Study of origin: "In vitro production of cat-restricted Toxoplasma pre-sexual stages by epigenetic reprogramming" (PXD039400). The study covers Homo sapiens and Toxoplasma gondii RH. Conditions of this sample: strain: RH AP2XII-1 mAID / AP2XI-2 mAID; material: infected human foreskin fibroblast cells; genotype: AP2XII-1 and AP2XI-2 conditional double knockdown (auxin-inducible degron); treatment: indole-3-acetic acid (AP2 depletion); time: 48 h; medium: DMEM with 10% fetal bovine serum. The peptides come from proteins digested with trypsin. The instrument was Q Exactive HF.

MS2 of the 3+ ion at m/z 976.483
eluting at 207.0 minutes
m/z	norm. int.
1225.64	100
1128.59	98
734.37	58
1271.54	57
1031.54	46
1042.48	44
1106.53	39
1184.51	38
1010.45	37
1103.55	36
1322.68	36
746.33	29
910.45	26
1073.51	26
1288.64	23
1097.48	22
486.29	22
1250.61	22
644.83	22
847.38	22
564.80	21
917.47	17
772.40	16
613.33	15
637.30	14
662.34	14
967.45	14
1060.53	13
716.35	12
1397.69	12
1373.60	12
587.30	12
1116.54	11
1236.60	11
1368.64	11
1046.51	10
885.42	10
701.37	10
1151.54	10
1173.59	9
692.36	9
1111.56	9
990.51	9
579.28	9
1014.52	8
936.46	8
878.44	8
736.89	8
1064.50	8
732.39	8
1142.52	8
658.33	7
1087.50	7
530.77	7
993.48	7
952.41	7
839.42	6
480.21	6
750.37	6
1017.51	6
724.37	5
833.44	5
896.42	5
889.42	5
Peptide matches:
1. FLRPSETSAALDLAALSSSYTPEESER	90%
Monoisotopic mass: 2926.4196 Da
Explained intensity: 26%
Bonds covered: 11 of 26
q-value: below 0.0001
Neutral mass: 2926.427 Da
Residues the ladder does not order: F1-A10, L11-D12, P22-R27
Peaks accounted for:
- y6, 746.33
- y7, 847.38
- y8, 1010.45
- y9, 1097.48
- y10, 1184.51
- y11, 1271.54
- b10, 1060.53
- b10^2+, 530.77
- b12, 1288.64
- b12^2+, 644.83
- b13^2+, 701.37
- b14^2+, 736.89
- b15^2+, 772.40
- b13-H2O^2+, 692.36
- b26-NH3^2+, 1368.64